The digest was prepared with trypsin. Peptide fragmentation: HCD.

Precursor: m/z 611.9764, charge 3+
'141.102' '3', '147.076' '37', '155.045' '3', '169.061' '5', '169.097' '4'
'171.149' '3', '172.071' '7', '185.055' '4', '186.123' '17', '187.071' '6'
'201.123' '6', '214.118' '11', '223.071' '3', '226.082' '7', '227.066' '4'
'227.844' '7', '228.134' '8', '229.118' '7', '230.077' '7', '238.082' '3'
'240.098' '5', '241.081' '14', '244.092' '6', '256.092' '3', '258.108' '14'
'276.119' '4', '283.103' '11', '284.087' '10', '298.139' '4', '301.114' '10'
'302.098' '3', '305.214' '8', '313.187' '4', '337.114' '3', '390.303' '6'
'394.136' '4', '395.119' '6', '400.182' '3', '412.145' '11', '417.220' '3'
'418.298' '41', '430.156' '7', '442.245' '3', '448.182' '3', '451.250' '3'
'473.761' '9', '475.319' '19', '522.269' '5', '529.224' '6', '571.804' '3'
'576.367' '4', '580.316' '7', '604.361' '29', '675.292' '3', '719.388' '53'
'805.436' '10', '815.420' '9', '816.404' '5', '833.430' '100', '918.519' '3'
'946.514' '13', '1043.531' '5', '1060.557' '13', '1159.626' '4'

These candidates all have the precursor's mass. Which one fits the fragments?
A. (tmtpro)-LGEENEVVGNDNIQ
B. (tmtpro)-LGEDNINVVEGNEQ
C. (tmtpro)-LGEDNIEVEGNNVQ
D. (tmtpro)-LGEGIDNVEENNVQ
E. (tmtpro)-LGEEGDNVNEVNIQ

It is B, (tmtpro)-LGEDNINVVEGNEQ. Count the b and y ions that match: 4 for A, 11 for B, 7 for C, 4 for D and 5 for E.

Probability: 99%
Fragment ions: 147.076 y(1) +Q, 276.119 y(2) +E, 675.292 y(6), 418.298 b(1) +(tmtpro)-L, 475.319 b(2) +G, 604.361 b(3) +E, 719.388 b(4) +D, 833.430 b(5) +N, 946.514 b(6) +I, 1060.557 b(7) +N, 1159.626 b(8) +V, 258.108 y(2)-H2O, 430.156 y(4)-NH3, 815.420 b(5)-H2O, 816.404 b(5)-NH3, 1043.531 b(7)-NH3, 390.303 a(1), 576.367 a(3), 805.436 a(5), 918.519 a(6), 169.061 int(GE-H2O), 172.071 int(GN), 186.123 int(NV-CO), 187.071 int(GE), 201.123 int(VE-CO), 214.118 int(NV), 226.082 int(NE-H2O), 228.134 int(NI), 229.118 int(VE), 230.077 int(DN), 244.092 int(NE), 283.103 int(EGN-H2O), 284.087 int(GED-H2O), 301.114 int(EGN), 302.098 int(GED), 313.187 int(NVV), 400.182 int(VEGN), 305.214 tag ion